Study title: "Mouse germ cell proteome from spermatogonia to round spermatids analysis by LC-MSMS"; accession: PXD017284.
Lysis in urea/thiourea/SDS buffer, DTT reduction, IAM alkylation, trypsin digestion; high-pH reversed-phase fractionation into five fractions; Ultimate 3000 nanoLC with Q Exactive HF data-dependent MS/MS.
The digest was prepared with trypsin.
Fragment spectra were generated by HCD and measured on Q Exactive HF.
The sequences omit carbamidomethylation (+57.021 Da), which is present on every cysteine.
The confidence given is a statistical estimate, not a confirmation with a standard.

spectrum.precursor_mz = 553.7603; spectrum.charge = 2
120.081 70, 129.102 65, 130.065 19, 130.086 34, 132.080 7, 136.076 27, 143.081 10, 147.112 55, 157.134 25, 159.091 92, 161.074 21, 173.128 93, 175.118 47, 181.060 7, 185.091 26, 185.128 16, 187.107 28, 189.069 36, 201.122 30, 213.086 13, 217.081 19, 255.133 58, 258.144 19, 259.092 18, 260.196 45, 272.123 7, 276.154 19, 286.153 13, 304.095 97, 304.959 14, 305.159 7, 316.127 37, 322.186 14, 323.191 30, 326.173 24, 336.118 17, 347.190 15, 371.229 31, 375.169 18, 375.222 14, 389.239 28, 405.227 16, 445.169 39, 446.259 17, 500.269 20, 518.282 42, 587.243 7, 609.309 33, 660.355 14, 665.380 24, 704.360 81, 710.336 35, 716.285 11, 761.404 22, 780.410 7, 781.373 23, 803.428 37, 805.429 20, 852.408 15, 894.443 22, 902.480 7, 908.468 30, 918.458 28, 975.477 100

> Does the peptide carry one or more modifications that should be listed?
No, there is none to report.

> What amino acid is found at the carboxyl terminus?
K, lysine.

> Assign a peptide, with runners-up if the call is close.
MGDVWEELK, 99%

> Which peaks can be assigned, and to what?
y(8)+ 975.477; b(3)+ 304.095; imm. W 159.091; y(5)+ 704.360; y(1)-H2O+ 129.102; y(1)+ 147.112; y(2)+ 260.196; y(4)+ 518.282; int. WEE 445.169; y(6)+ 803.428; b(2)+ 189.069; y(1)-NH3+ 130.086; y(3)-H2O+ 371.229; y(7)+ 918.458; y(3)+ 389.239; a(2)+ 161.074; y(4)-H2O+ 500.269; int. GDV 272.123

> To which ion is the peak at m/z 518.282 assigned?
m/z 518.282: y(4)+, the last 4 residues (EELK), charge 1+.